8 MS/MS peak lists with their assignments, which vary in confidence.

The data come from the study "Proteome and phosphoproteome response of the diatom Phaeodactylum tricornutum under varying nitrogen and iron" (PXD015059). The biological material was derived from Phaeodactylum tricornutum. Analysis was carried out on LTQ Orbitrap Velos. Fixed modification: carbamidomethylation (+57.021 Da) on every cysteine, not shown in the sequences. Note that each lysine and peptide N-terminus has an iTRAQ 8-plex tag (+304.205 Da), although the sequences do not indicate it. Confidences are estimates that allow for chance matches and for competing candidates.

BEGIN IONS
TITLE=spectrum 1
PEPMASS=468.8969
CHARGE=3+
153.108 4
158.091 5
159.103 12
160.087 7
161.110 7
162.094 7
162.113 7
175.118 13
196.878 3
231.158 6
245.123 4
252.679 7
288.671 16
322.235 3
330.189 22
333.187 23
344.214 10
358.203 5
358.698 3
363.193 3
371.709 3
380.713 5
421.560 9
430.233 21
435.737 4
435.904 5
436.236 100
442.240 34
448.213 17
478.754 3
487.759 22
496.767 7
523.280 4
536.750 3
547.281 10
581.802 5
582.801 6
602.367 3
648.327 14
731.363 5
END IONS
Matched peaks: 158.091 y1-17, 175.118 y1, 245.123 y2-17, 333.187 y3, 430.233 y4, 436.236 precursor-98^3, 487.759 b6-98^2, 523.280 b7-98^2, 536.750 b6^2
Suggested sequence: SRS[+79.9663]P[+15.9949]FPASR (prob. 75%) / S[+79.9663]RSP[+15.9949]FPASR (prob. 15%)

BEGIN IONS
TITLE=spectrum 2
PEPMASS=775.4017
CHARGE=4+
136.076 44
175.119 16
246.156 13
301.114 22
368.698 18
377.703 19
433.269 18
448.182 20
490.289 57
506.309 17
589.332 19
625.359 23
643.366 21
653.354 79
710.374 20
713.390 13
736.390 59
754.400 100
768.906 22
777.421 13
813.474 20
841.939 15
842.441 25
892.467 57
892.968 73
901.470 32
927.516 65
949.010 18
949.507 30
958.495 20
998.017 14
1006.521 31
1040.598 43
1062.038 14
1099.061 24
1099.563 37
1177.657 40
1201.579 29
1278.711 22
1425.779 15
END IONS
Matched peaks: 136.076 imm(Y), 175.119 y1, 246.156 y2, 301.114 int(GQD), 433.269 b2, 448.182 int(FGQD), 490.289 b3, 506.309 y4, 589.332 y10^2, 625.359 a4, 643.366 y5, 653.354 b4, 713.390 y12^2, 736.390 b5-18, 754.400 b5, 768.906 y13-17^2, 777.421 y13^2, 813.474 y7, 841.939 y14^2, 842.441 y14^2 iso1, 892.467 y15^2, 892.968 y15^2 iso1, 901.470 b6, 927.516 y8, 949.010 y16^2, 949.507 y16^2 iso1, 958.495 b7, 998.017 y17-17^2, 1006.521 y17^2, 1040.598 y9, 1062.038 y18-17^2, 1099.061 y19^2, 1099.563 y19^2 iso1, 1177.657 y10, 1201.579 b9, 1278.711 y11, 1425.779 y12
Suggested sequence: GAGYTFGQDITEQFTHINGLHFIAR picked at isotope +1 (prob. 99%)

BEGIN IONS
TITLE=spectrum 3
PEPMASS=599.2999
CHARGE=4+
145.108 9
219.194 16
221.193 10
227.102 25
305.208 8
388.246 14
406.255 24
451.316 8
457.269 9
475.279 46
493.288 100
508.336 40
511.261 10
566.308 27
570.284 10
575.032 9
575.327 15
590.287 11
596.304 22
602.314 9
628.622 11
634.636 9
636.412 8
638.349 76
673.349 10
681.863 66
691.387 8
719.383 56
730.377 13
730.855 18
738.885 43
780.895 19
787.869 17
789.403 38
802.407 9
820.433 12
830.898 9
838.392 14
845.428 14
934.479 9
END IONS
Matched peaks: 227.102 int(PE), 305.208 tag ion, 406.255 b1, 451.316 y1, 475.279 b2-18, 493.288 b2, 508.336 y2, 566.308 y7-18^2, 575.327 y7^2, 634.636 y14^3, 636.412 y3, 638.349 y9-98^2, 681.863 y10-98^2, 691.387 a4, 719.383 b4, 730.855 y10^2, 738.885 y11-98^2, 787.869 y11^2, 789.403 y12-98^2, 802.407 b5-18, 820.433 b5, 830.898 b13-98^2, 838.392 y12^2, 934.479 b6
Suggested sequence: TSPETNSGS[+79.9663]ERDLQGK (prob. 95%)

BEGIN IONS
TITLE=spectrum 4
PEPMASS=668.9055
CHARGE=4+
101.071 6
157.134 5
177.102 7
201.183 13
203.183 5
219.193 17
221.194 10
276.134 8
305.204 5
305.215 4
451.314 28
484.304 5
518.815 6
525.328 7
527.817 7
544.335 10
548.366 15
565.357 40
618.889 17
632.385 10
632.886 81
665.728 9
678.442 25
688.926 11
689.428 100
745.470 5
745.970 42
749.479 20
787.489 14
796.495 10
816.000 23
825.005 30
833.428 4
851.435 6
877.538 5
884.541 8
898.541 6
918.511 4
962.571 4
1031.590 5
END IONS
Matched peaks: 101.071 imm(Q), 276.134 int(FQ), 305.215 tag ion, 451.314 y1, 484.304 b3^2, 518.815 b4-18^2, 527.817 b4^2, 565.357 y2, 632.886 b6^2, 678.442 y3, 689.428 b7^2, 745.970 b8^2, 749.479 y4, 787.489 b9-18^2, 796.495 b9^2, 816.000 b10-18^2, 825.005 b10^2, 877.538 y5, 898.541 b11^2, 962.571 b12^2
Suggested sequence: KTESPIILTGFQALNK (prob. 99%)

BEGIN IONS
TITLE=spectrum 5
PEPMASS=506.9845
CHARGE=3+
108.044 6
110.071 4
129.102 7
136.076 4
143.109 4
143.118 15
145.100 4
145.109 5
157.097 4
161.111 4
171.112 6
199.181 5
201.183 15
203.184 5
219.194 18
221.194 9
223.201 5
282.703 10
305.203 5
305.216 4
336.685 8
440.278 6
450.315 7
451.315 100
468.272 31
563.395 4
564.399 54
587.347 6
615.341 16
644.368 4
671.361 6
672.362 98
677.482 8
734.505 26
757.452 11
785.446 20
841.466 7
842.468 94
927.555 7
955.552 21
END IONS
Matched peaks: 136.076 imm(Y), 143.118 int(GI-28), 171.112 int(GI), 282.703 y2^2, 305.216 tag ion, 440.278 a1, 451.315 y1, 468.272 b1, 564.399 y2, 587.347 a2, 615.341 b2, 644.368 a3, 672.362 b3, 677.482 y3, 734.505 y4, 757.452 a4, 785.446 b4, 842.468 b5, 927.555 a6, 955.552 b6
Suggested sequence: YFGIGLIK (prob. 99%)

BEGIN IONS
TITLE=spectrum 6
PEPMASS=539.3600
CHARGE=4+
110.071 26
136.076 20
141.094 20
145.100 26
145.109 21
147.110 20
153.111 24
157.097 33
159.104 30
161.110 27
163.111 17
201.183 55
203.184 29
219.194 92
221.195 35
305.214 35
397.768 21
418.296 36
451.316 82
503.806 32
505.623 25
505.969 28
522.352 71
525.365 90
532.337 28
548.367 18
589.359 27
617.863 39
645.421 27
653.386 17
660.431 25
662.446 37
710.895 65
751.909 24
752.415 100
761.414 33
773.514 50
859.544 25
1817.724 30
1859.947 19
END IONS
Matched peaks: no assignments
Suggested sequence: unidentified

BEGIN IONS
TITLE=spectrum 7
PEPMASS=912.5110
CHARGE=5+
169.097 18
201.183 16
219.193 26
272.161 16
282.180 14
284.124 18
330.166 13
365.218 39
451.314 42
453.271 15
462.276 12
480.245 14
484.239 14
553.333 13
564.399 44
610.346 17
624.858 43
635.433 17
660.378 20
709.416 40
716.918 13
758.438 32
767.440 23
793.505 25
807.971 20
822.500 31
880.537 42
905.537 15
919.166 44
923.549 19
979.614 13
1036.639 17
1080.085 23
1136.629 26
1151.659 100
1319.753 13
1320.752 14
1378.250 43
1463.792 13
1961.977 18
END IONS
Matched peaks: no assignments
Suggested sequence: none found

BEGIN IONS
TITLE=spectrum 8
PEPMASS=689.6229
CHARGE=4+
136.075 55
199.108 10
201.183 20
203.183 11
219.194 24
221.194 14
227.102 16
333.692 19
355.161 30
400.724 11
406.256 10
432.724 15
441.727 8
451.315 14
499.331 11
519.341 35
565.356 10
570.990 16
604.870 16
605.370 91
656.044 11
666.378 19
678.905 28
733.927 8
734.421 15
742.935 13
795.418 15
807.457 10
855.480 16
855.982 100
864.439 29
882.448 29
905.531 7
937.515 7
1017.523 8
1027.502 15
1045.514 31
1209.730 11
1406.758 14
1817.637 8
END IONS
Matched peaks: 136.075 imm(Y), 199.108 int(PE-28), 227.102 int(PE), 355.161 int(PEQ), 406.256 b1, 451.315 y1, 499.331 y3^2, 519.341 b2, 565.356 y2, 570.990 y9^3, 605.370 y5^2, 666.378 b3, 678.905 y6^2, 733.927 y7-18^2, 734.421 y7-17^2, 742.935 y7^2, 795.418 b4, 807.457 y8^2, 855.982 y9^2, 864.439 b5-18, 882.448 b5, 937.515 y10^2, 1017.523 a6, 1027.502 b6-18, 1045.514 b6, 1209.730 y5
Suggested sequence: TLM[+15.9949]ESYPEQFPDKNK (prob. 99%)